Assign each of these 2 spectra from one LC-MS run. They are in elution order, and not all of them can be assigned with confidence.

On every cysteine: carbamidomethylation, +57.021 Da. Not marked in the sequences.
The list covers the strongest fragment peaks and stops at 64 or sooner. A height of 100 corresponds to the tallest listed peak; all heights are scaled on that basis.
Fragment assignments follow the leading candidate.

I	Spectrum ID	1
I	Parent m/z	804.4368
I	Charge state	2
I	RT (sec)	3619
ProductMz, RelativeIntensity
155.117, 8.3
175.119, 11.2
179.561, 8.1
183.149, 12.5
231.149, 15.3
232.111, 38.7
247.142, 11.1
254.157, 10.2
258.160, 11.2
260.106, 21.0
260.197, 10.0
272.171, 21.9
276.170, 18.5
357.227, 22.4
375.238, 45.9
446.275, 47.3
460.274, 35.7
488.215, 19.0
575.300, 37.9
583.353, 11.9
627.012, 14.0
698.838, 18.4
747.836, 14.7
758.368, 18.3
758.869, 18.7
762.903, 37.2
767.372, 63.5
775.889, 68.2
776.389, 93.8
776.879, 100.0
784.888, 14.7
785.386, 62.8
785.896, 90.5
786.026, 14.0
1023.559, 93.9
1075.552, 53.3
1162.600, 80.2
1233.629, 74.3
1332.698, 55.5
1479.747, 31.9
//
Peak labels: no ion series assigned
Sequence: unknown

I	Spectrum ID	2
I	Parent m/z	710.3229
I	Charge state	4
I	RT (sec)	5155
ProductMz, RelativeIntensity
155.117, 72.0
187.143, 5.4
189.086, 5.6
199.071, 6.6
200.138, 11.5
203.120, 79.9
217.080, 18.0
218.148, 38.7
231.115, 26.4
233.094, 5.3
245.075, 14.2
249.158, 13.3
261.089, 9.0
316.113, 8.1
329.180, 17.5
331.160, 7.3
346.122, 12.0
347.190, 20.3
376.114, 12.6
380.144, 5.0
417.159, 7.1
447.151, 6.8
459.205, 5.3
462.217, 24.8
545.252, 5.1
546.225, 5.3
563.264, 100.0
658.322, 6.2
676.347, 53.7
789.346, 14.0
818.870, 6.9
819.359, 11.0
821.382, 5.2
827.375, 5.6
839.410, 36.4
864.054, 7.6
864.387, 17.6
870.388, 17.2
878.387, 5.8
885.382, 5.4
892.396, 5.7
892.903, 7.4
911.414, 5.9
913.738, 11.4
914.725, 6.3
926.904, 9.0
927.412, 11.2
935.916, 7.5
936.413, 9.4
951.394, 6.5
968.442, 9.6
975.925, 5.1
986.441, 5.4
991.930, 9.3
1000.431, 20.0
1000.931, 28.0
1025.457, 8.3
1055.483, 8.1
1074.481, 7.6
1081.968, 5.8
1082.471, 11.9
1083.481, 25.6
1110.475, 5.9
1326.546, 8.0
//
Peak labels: y2 +AK 218.15 | y3 +E 347.19 | y5 +SE 563.26 | y6 +I 676.35 | y7 +Y 839.41 | y8 +E 968.44 | y9 +S 1055.48 | y15(2+) 911.41 | y16(2+) +E 975.93 | y17(2+) +V 1025.46 | y23(3+) 913.74 | b2 +VM 231.12 | b5 +EDA 546.23 | b7 +KN[Deamidated] 789.35 | b14(2+) 818.87 | b15(2+) +F 892.40 | b16(2+) +S 935.92 | b17(2+) +E 1000.43 | b18(2+) +Y 1081.97 | y2-H2O 200.14 | y3-H2O 329.18 | y4-NH3 459.21 | y5-H2O 545.25 | b8-H2O 870.39 | b16-H2O(2+) 926.90 | b17-NH3(2+) 991.93 | a2 203.12 | internal-SE-CO 189.09 | internal-SE-H2O 199.07 | internal-SE 217.08 | internal-ME-CO 233.09 | internal-ED 245.08 | internal-ME 261.09 | internal-EDA 316.11 | internal-SEE 346.12 | internal-MED 376.11 | internal-SEY 380.14 | internal-SEEA 417.16 | internal-MEDA 447.15 | b15(2+) 13C 892.90 | b16-H2O(2+) 13C 927.41 | b16(2+) 13C 936.41 | b17(2+) 13C 1000.93 | b18(2+) 13C 1082.47
Sequence: VMEDAKN[Deamidated]VENDRYAFSEYISEEAK
Match probability: 0.95
Runners-up: n/a
Mass error: -2.7 ppm; Bonds covered: 14 of 23; Residues whose order the peaks leave open: E3-A5, K6-N7, N10-A14, S20-E21, A23-K24

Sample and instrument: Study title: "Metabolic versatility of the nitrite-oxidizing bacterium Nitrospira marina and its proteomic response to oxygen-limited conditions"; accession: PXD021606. Species: Nitrospira marina Nb-295. Filtered fixed cells lysed in SDS buffer; tube-gel trypsin digestion with reduction/alkylation; nanoLC C18 160 min gradient on Q Exactive Orbitrap, data-dependent top 15 MS/MS, m/z 380-1580. Sample conditions: strain: Nb-295; material: cells. Proteins were cut into peptides with trypsin. Instrument = Q Exactive.